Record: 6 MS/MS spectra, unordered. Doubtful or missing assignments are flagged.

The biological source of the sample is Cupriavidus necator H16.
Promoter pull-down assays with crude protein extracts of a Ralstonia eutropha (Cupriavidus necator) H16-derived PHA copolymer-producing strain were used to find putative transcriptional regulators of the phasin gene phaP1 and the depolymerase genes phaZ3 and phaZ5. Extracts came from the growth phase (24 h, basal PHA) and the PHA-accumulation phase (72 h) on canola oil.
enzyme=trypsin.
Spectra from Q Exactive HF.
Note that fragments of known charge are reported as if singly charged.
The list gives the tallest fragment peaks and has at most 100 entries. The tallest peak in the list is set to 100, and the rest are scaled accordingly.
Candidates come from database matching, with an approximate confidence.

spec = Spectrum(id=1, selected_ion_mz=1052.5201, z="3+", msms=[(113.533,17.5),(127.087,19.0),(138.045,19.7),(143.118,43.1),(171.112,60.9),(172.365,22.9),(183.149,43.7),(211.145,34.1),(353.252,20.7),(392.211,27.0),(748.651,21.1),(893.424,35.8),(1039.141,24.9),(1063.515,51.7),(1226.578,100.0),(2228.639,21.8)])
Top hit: AVEGTPFASLAEQM(ox)TGPLIYGISEDAVSSAK - 60% or none of these - 40%
Ion assignments: 392.211 y4, 893.424 y9, 1063.515 y11 +GI, 1226.578 y12 +Y, 171.112 b2 +AV, 143.118 a2, 183.149 int. PL-CO, 211.145 int. PL

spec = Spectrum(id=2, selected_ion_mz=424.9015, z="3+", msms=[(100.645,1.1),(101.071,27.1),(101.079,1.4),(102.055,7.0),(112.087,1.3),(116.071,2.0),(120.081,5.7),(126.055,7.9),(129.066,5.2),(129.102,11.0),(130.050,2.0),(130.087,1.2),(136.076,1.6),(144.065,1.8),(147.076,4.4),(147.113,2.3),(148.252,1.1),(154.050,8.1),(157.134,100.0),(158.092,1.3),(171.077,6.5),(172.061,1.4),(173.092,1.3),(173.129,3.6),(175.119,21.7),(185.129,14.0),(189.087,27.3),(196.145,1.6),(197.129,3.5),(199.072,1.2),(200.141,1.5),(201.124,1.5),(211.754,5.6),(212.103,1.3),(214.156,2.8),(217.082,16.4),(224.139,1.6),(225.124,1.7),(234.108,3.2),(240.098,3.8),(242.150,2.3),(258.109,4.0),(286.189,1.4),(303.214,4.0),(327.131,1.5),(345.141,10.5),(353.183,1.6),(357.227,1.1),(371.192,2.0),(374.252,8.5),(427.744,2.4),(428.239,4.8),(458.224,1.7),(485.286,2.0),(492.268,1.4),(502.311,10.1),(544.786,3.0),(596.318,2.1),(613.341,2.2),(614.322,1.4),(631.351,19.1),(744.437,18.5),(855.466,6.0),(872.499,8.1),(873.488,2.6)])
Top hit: AISEQLEQAKR - 99%
Protein's organism: Cupriavidus necator; Order not shown by the fragments: A1-I2, S3-E4
Ion assignments: 175.119 y1 +R, 303.214 y2 +K, 374.252 y3 +A, 502.311 y4 +Q, 631.351 y5 +E, 744.437 y6 +L, 872.499 y7 +Q, 544.786 y9^2+ +SE, 185.129 b2 +AI, 158.092 y1-NH3, 286.189 y2-NH3, 357.227 y3-NH3, 485.286 y4-NH3, 613.341 y5-H2O, 614.322 y5-NH3, 855.466 y7-NH3, 427.744 y7-H2O^2+, 428.239 y7-NH3^2+, 492.268 y8-H2O^2+, 157.134 a2, 173.129 int. IS-CO, 189.087 int. SE-CO, 199.072 int. SE-H2O, 200.141 int. AK, 201.124 int. IS, 214.156 int. QL-CO, 217.082 int. SE, 240.098 int. EQ-H2O, 242.150 int. QL, 258.109 int. EQ, 327.131 int. SEQ-H2O, 345.141 int. SEQ, 353.183 int. EQL-H2O, 371.192 int. EQL, 458.224 int. ISEQ, 101.071 imm(Q), 102.055 imm(E), 112.087 imm(R-NH3)

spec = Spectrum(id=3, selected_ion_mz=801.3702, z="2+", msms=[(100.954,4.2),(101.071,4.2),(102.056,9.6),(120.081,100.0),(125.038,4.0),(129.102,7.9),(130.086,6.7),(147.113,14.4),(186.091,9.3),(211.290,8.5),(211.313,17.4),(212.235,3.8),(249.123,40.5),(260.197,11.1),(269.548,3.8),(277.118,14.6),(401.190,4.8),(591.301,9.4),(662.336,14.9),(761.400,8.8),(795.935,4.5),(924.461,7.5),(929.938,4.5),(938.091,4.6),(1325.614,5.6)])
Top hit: FEGTDQYVATDDLK - 99%
Protein's organism: Cupriavidus necator; Order not shown by the fragments: F1-E2, G3-Q6, T10-D12
Ion assignments: 147.113 y1 +K, 260.197 y2 +L, 591.301 y5 +TDD, 662.336 y6 +A, 761.400 y7 +V, 924.461 y8 +Y, 1325.614 y12, 277.118 b2 +FE, 129.102 y1-H2O, 130.086 y1-NH3, 249.123 a2, 101.071 imm(Q), 102.056 imm(E), 120.081 imm(F)

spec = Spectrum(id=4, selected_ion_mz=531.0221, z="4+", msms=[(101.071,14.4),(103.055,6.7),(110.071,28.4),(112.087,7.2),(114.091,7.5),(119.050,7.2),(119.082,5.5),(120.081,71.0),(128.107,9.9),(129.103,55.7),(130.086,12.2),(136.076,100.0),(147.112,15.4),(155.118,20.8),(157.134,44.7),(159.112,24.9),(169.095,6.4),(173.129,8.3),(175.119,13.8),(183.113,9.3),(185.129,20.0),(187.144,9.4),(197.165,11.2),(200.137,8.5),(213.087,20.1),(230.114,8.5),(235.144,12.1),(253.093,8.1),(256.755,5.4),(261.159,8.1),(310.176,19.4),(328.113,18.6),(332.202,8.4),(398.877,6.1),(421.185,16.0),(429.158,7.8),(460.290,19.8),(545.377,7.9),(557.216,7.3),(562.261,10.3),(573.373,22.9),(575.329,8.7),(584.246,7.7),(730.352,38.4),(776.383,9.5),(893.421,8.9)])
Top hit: KLFALPDDTQVYPAHDYK - 90%
Protein's organism: Cupriavidus necator; Order not shown by the fragments: K1-A4, P6-V11, P13-A14, H15-D16
Ion assignments: 147.112 y1 +K, 310.176 y2 +Y, 562.261 y4 +HD, 730.352 y6 +PA, 893.421 y7 +Y, 460.290 b4, 573.373 b5 +L, 129.103 y1-H2O, 130.086 y1-NH3, 545.377 a5, 157.134 int. AL-CO, 169.095 int. PA, 185.129 int. AL, 213.087 int. PD, 230.114 int. TQ, 253.093 int. HD, 261.159 int. LF, 328.113 int. PDD, 421.185 int. PAHD, 429.158 int. PDDT, 557.216 int. PDDTQ, 584.246 int. PAHDY, 101.071 imm(Q), 110.071 imm(H), 120.081 imm(F), 136.076 imm(Y)

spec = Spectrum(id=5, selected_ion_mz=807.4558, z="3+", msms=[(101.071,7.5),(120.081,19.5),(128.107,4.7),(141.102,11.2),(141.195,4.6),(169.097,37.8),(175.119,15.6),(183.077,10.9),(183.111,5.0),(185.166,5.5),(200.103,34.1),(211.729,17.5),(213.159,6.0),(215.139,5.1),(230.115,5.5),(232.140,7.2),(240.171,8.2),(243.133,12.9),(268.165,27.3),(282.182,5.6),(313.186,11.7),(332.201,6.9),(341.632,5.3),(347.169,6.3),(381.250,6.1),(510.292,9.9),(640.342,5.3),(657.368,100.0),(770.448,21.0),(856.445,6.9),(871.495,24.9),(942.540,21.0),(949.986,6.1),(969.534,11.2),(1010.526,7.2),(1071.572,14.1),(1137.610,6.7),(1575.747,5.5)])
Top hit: VTQGQGSVVLPAVLEATLPANTVR - 90%
Protein's organism: Cupriavidus necator; Order not shown by the fragments: V1-V9, P11-A12, V13-L14, P19-V23
Ion assignments: 175.119 y1 +R, 657.368 y6, 770.448 y7 +L, 871.495 y8 +T, 942.540 y9 +A, 1071.572 y10 +E, 856.445 b9, 969.534 b10 +L, 1137.610 b12 +PA, 640.342 y6-NH3, 183.111 b2-H2O, 141.102 int. PA-CO, 169.097 int. PA, 185.166 int. VL-CO, 213.159 int. VL, 215.139 int. TL, 243.133 int. LE, 268.165 int. PAV, 282.182 int. LPA, 381.250 int. VLPA, 510.292 int. PAVLE, 101.071 imm(Q)

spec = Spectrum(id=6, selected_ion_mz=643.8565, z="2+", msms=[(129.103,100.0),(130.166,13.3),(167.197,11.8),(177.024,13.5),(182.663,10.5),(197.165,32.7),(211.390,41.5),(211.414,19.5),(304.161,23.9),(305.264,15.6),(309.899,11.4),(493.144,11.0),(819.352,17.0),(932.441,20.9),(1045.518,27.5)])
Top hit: KILIQGNTDER - 90%
Protein's organism: Cupriavidus necator; Order not shown by the fragments: K1-I2, Q5-D9, E10-R11
Ion assignments: 304.161 y2 +ER, 819.352 y7, 932.441 y8 +I, 1045.518 y9 +L